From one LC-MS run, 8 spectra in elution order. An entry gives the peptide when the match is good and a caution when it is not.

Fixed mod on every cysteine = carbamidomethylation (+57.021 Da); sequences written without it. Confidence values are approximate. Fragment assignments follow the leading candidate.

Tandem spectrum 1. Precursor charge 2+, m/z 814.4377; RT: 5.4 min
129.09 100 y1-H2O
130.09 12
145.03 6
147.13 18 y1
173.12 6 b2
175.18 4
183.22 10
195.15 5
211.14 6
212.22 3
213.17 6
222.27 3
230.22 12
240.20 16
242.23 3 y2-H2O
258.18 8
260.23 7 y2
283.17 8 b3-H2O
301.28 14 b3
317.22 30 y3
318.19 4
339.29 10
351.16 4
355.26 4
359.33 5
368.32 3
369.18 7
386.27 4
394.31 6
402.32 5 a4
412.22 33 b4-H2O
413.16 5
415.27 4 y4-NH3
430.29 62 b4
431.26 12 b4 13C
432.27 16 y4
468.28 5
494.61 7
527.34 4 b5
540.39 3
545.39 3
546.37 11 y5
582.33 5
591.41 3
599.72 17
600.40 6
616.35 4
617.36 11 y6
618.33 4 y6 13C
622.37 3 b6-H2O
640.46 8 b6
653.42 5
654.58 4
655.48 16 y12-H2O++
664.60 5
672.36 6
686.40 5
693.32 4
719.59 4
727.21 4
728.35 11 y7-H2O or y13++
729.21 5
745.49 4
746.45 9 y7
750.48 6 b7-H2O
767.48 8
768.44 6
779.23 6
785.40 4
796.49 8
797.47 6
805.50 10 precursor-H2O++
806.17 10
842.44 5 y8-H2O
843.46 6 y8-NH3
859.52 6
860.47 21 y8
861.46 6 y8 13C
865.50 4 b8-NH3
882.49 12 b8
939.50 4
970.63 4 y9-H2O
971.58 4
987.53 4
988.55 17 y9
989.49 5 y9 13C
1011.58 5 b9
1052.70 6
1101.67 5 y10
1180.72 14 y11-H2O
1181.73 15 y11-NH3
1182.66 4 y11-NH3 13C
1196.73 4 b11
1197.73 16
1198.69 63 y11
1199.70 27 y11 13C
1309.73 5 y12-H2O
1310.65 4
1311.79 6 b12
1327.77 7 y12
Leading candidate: ATKEPIKNEANN(+0.98)GLK (prob. 0.95)
Theoretical neutral mass: 1626.8577 Da; Mass error: +1.9 ppm; Backbone bonds with an ion: 13 of 14; Protein: Peptidyl-prolyl cis-trans isomerase B (ppiB, P23869); Location: 63-77

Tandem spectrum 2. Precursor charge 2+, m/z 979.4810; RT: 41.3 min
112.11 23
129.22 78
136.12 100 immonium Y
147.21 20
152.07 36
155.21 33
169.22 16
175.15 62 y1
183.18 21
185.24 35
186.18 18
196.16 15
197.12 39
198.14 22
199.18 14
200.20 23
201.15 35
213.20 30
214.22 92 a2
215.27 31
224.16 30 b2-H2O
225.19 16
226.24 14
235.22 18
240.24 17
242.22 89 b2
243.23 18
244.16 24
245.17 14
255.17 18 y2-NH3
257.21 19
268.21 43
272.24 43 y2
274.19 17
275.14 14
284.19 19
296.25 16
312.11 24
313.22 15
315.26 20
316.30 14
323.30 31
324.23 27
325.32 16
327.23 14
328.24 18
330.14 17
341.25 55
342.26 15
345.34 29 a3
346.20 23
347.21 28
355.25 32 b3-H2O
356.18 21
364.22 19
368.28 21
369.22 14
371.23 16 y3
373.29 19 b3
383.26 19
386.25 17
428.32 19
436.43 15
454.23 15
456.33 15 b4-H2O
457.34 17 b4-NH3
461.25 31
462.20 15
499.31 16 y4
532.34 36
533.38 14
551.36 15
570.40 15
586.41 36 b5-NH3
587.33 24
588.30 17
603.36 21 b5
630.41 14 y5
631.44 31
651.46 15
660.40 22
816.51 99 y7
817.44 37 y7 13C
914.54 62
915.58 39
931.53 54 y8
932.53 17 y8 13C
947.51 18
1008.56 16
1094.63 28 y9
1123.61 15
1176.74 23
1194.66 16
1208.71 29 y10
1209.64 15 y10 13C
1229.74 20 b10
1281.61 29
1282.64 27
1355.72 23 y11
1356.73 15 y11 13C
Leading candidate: KLMTEFNYN(+0.98)SVMQVPR (prob. 0.90)
Theoretical neutral mass: 1956.9438 Da; Mass error: +1.9 ppm; Backbone bonds with an ion: 13 of 15; Protein: Large ribosomal subunit protein uL5 (rplE, P62401); Location: 15-30

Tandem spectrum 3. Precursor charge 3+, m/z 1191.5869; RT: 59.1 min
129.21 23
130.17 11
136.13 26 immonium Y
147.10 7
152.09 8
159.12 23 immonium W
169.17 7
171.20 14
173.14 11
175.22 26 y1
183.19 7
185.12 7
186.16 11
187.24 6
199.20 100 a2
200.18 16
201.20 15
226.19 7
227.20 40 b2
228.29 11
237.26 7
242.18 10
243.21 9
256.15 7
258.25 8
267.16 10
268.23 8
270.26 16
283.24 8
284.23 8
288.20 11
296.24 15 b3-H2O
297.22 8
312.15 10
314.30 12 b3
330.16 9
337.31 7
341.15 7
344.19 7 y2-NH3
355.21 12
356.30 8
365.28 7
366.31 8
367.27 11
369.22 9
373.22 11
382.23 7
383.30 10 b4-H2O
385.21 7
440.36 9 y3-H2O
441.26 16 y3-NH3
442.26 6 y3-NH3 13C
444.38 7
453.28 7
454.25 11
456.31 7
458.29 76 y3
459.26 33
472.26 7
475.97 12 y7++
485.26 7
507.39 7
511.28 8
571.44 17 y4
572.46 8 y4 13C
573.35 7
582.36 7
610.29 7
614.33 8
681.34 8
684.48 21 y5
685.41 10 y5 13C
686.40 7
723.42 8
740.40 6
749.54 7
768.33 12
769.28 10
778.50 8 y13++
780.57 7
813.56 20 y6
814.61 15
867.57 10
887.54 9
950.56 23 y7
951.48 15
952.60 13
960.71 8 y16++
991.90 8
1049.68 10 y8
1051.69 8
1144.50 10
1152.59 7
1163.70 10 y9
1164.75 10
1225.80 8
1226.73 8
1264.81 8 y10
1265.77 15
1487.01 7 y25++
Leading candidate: IISSPTWSGLEDEHVSYNAGYTNVHELIPWR with an M+2 precursor (prob. 0.85); IISSPTWSGLEDEHVSYN(+0.98)AGYTNVHELIPWR with an M+1 precursor (prob. 0.10)
Theoretical neutral mass: 3569.7215 Da; Backbone bonds with an ion: 14 of 30; Protein: Respiratory nitrate reductase 1 alpha chain (narG, P09152); Location: 1007-1037

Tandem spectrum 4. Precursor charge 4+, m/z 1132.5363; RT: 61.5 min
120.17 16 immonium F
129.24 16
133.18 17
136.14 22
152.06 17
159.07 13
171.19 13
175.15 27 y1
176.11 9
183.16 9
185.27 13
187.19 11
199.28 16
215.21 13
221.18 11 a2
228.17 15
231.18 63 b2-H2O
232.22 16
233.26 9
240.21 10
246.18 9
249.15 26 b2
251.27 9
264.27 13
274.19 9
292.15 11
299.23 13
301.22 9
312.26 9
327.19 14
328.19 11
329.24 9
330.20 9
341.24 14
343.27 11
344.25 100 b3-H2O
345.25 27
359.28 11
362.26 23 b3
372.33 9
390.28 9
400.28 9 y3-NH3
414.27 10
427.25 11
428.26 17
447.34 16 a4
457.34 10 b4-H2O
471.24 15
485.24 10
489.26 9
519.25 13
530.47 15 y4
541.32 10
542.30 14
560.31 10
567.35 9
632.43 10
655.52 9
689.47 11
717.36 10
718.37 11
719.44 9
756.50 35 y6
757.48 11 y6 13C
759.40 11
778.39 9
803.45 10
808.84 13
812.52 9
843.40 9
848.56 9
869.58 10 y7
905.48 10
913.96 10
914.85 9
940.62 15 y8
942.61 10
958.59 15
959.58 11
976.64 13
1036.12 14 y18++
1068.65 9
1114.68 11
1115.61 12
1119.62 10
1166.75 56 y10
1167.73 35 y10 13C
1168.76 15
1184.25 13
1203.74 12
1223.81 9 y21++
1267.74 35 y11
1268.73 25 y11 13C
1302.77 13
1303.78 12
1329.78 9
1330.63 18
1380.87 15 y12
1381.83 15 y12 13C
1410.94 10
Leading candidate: FTLLPTCCLGNCDKGPNMM(+15.99)IDEDTHAHLTPEAIPELLER with an M+2 precursor (prob. 0.60); FTLLPTCCLGNCDKGPNM(+15.99)MIDEDTHAHLTPEAIPELLER with an M+2 precursor (prob. 0.25)
Protein: NADH-quinone oxidoreductase subunit E (nuoE, P0AFD1); Location: 126-164

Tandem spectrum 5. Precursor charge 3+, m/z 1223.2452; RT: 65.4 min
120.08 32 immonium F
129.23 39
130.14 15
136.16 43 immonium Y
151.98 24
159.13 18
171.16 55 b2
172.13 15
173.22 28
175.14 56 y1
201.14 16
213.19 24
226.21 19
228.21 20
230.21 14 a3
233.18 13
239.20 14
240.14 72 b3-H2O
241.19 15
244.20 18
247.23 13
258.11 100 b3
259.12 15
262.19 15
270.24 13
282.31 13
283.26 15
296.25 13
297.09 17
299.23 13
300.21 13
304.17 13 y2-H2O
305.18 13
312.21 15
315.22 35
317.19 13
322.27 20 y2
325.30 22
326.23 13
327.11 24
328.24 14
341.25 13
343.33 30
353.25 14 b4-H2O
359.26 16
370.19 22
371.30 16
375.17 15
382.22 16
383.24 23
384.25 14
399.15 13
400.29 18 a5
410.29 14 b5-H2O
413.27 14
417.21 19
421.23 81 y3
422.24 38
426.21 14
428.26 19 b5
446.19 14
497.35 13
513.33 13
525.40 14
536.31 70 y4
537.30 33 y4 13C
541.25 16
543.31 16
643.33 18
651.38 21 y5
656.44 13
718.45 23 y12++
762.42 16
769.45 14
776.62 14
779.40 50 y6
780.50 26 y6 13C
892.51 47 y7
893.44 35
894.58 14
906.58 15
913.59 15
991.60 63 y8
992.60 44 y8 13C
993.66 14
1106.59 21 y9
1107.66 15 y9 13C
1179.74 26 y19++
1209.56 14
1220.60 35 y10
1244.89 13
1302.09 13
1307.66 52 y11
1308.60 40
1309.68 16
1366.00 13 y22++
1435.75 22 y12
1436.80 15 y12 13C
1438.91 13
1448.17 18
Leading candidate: IGSLGMDVYENERDLFFEDKSNDVIQDDVFR with an M+2 precursor (prob. 0.90); IGSLGMDVYEN(+0.98)ERDLFFEDKSNDVIQDDVFR with an M+1 precursor (prob. 0.05)
Theoretical neutral mass: 3664.6992 Da; Backbone bonds with an ion: 17 of 30; Protein: D-lactate dehydrogenase (ldhA, P52643); Location: 252-282

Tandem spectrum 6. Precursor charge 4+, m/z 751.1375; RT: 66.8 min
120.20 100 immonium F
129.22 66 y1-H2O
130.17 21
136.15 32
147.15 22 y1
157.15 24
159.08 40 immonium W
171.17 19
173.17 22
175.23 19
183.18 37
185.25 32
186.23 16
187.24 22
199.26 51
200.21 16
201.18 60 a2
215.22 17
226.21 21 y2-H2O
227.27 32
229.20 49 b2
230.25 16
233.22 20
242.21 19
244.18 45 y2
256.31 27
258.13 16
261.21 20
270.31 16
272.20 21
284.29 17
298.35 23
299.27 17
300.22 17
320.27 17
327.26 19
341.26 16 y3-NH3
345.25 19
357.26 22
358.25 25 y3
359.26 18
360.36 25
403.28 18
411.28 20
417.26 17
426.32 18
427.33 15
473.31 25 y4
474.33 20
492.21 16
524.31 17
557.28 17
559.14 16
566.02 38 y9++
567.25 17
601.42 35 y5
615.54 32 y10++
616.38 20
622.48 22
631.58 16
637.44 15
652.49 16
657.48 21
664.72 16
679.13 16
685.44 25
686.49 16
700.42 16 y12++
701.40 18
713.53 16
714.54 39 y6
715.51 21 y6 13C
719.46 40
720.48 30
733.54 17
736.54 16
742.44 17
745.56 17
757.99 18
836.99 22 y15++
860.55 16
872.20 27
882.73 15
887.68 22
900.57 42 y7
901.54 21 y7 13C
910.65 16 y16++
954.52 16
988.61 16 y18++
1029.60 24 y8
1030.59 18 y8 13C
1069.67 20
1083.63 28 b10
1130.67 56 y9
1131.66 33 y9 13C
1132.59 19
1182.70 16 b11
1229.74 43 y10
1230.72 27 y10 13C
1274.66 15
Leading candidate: LDLQN(+0.98)GRIDGVFGDTAVVTEWLKDNPK (prob. 0.80); LDLQNGR(+0.98)IDGVFGDTAVVTEWLKDNPK (prob. 0.05); LDLQ(+0.98)NGRIDGVFGDTAVVTEWLKDNPK (prob. 0.05)
Protein: Putative ABC transporter arginine-binding protein 2 (artI, P30859); Location: 161-187

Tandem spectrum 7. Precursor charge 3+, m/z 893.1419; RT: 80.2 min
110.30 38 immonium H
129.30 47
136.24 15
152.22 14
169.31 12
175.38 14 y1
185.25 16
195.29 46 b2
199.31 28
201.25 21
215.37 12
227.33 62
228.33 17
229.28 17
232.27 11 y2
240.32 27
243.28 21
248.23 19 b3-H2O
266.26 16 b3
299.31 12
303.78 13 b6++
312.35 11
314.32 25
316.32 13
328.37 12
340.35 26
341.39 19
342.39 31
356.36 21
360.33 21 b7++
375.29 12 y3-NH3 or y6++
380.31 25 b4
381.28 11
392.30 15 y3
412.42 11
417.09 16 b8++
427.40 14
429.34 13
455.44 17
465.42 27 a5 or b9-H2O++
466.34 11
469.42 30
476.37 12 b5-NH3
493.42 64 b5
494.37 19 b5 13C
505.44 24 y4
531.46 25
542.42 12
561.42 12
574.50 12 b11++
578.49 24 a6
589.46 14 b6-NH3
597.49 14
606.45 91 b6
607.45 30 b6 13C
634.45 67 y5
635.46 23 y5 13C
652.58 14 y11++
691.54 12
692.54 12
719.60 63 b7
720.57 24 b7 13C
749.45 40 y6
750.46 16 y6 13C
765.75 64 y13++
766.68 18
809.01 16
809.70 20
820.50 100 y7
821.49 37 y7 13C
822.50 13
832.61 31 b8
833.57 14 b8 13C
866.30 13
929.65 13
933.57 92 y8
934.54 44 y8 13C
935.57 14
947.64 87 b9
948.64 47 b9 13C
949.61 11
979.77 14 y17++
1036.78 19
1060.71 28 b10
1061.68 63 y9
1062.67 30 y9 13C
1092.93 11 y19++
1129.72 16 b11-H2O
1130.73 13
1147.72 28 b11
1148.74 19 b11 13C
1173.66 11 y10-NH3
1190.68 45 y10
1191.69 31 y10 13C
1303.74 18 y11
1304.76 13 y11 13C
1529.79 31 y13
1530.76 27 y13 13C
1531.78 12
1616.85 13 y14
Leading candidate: HGANLILLDISPEIEKLADELCGR with an M+1 precursor (prob. 0.90)
Theoretical neutral mass: 2675.3953 Da; Backbone bonds with an ion: 21 of 23; Protein: Oxidoreductase UcpA (ucpA, Q8XBJ4); Location: 29-52

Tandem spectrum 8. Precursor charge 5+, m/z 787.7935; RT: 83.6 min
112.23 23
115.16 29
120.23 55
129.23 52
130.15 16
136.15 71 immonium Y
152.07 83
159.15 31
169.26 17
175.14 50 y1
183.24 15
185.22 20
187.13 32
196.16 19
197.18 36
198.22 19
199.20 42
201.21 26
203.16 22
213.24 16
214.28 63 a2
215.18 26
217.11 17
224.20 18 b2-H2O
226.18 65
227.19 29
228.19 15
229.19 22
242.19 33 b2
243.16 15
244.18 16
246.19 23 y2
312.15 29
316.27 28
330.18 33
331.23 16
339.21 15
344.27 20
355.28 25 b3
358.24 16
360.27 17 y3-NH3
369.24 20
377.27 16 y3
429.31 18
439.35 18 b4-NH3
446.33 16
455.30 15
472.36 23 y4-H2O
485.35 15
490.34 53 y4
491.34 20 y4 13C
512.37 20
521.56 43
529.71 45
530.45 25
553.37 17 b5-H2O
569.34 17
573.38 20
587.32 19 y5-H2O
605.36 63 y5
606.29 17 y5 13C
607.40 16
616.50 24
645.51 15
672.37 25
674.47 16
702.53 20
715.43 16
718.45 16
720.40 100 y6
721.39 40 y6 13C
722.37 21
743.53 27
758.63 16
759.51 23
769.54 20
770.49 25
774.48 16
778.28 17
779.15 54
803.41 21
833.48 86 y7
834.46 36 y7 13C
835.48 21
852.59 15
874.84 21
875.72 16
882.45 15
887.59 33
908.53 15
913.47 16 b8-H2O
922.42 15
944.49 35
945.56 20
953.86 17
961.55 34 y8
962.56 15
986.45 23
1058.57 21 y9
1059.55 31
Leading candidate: QLLTDNMDILHAMKDALMKYETIDAPQIDDLMAR with an M+2 precursor (prob. 0.90)
Theoretical neutral mass: 3931.9192 Da; Backbone bonds with an ion: 11 of 33; Protein: ATP-dependent zinc metalloprotease FtsH (ftsH, Q8X9L0); Location: 562-595

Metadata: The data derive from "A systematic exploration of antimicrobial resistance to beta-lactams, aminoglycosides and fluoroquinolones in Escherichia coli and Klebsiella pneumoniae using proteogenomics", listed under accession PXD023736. Source species: Escherichia coli. Clinical Escherichia coli and Klebsiella pneumoniae isolates were profiled by whole genome sequencing, broth microdilution susceptibility testing and shotgun proteomics to see which antimicrobial resistance proteins can be detected by LC-MS/MS and explain resistance to beta-lactams, aminoglycosides and fluoroquinolones. Protein abundances, including porins, were compared between resistant and susceptible isolates. Recorded for this sample: material: cell pellet; medium: Mueller-Hinton II broth; time: overnight culture. Proteolysis was carried out with trypsin. Data were collected with HCD fragmentation on Orbitrap Fusion Lumos. Fragment tolerance: 0.5 m/z.